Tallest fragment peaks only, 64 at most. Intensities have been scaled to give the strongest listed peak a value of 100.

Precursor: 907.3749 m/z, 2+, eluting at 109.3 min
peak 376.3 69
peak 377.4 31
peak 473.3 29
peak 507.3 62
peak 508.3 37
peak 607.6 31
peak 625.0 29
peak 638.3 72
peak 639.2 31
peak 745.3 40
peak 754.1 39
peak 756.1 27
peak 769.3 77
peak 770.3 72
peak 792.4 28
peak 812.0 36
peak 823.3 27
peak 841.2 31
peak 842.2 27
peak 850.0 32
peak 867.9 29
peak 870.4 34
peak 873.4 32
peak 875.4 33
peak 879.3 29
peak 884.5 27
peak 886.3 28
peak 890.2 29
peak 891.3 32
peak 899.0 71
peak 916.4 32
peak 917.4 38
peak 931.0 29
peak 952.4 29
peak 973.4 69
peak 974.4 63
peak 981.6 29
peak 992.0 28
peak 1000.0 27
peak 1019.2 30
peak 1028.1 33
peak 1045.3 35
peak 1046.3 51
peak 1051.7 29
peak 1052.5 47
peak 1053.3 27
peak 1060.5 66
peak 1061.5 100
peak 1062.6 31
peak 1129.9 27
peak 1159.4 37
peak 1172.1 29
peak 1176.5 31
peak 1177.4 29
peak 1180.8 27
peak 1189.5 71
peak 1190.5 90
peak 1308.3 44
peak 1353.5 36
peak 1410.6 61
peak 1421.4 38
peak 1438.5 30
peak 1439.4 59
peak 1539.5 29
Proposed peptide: C(+57.02)DEGYESGFMMMK(+229.16)
How sure: confident
Modifications: carbamidomethylation on C1 and a TMT 6/10/11-plex tag on K13 | Molecular formula: C73[13C]4H117N16[15N]O25S4 | Theoretical neutral mass: 1812.7394 Da | Protein: Fibrillin-1 (FBN1, P35555) | Precursor neutral mass: 1812.735 Da | Residues whose order the peaks leave open: C1-Y5
Peak annotations: {"769.3": "y4+", "638.3": "y3+", "1189.5": "y8+", "973.4": "y6+", "376.3": "y1+", "1060.5": "y7+", "507.3": "y2+", "754.1": "b6+", "1045.3": "b9+", "916.4": "y5+", "639.2": "y3+ iso1", "1176.5": "b10+", "841.2": "b7+", "1438.5": "b12+", "625.0": "b5+", "823.3": "b7-H2O+"}

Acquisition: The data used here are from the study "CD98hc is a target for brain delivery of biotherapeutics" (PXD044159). Sample origin: Homo sapiens. Proteolysis: trypsin. Acquisition: CID on Orbitrap Fusion. Expect fragment mass errors of up to 0.5 m/z.